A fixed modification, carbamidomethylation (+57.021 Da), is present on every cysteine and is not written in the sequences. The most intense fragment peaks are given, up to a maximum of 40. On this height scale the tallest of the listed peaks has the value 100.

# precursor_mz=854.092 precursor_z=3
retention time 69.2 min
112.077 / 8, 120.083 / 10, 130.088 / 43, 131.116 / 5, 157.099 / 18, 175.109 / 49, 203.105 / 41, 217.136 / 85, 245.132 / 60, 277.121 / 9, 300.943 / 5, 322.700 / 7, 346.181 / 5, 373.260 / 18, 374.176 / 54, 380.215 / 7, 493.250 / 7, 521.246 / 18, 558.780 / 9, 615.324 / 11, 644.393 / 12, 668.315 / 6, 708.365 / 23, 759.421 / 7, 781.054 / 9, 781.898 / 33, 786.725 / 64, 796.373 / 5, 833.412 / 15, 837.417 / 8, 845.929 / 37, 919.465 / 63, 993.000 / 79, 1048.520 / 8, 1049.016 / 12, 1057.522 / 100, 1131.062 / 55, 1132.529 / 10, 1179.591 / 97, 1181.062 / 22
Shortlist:
1. TTPFEFFQFWLNQDDRDVVR (very strong, 99%)
Calculated mass: 2559.2183 Da; Share of listed intensity explained: 88%; Backbone bonds with an ion: 13 of 19; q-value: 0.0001; Protein match: Tyrosine--tRNA ligase (tyrS, A0A2R8A3N8); Species: Carnobacterium divergens; Observed mass: 2559.254 Da; Order not shown by the fragments: N12-D14, R16-D17, V18-R20
Assigned peaks: 1057.522 [y16 2+]; 1179.591 [y18 2+]; 217.136 [int. PF-CO]; 993.000 [y15 2+]; 786.725 [y18 3+]; 919.465 [y14 2+]; 245.132 [int. PF]; 1131.062 [y17 2+]; 374.176 [int. PFE]; 175.109 [a2]; 203.105 [b2]; 845.929 [y13 2+]; 781.898 [y12 2+]; 708.365 [y11 2+]; 373.260 [y3]; 521.246 [int. PFEF]; 1049.016 [y16-NH3 2+]; 644.393 [y5]; 615.324 [y10 2+]; 120.083 [immonium F]; 558.780 [y9 2+]; 277.121 [int. FE]; 1048.520 [y16-H2O 2+]; 837.417 [y13-NH3 2+]; 493.250 [y8-NH3 2+]; 759.421 [y6]; 322.700 [y5 2+]; 380.215 [y6 2+]; 668.315 [int. PFEFF]; 346.181 [int. TPF]; 796.373 [int. PFEFFQ]

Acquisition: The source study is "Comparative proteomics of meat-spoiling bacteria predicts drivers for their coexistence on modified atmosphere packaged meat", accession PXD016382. Sample conditions: material: bacterial cells; medium: meat simulation medium; time: exponential growth phase. enzyme=trypsin. For these measurements the instrument was Q Exactive HF-X and fragmentation was done by HCD.